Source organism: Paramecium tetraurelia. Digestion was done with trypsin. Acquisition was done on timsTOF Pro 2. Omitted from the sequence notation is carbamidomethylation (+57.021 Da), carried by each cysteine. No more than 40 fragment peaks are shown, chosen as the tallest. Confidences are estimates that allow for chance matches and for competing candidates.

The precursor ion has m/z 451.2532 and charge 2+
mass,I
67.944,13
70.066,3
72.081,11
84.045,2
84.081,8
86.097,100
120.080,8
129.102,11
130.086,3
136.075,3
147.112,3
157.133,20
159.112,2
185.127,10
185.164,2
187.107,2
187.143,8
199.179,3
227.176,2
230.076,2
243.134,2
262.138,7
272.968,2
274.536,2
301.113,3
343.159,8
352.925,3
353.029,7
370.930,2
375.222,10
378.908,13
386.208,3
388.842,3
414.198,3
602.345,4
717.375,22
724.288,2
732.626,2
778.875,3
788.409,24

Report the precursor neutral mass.
It comes to 900.492 Da, via (m/z − 1.00728) × 2.

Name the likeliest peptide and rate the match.
LADNLLDK
Assignment confidence: 99%

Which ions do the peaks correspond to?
{"K-NH3 immonium": 84.081, "L/I immonium": 86.097, "y1-H2O": 129.102, "y1-NH3": 130.086, "y1": 147.112, "a2": 157.133, "b2": 185.127, "int. LL-CO": 199.179, "int. LL": 227.176, "int. DN": 230.076, "y2": 262.138, "int. ADN": 301.113, "int. DNL": 343.159, "y3": 375.222, "b4": 414.198, "y5": 602.345, "y6": 717.375, "y7": 788.409}